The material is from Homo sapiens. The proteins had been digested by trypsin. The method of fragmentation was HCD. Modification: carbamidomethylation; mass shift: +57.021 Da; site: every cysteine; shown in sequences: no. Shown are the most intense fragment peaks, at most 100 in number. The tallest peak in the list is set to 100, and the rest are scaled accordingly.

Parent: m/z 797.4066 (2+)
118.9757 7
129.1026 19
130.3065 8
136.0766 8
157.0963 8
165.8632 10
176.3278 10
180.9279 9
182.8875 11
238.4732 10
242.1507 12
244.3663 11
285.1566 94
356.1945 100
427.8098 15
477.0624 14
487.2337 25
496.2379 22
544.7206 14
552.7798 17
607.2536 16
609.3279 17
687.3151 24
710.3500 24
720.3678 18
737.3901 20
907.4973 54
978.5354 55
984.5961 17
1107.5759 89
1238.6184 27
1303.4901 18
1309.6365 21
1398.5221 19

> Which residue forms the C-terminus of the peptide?
It is lysine (K).

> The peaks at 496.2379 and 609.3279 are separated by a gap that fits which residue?
The gap amounts to 113.0900; the matching residue is leucine or isoleucine (L/I) at residue mass 113.0841.

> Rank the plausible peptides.
1) [+43.0058]-IQAMEAAVQLSFDK - 0.90

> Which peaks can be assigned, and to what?
a1 129.1026, b1 157.0963, internal QL 242.1507, b2 285.1566, b3 356.1945, b4 487.2337, y4 496.2379, y5 609.3279, b6 687.3151, y13-H2O(2+) 710.3500, y6-NH3 720.3678, y6 737.3901, y8 907.4973, y9 978.5354, y10 1107.5759, y11 1238.6184, y12 1309.6365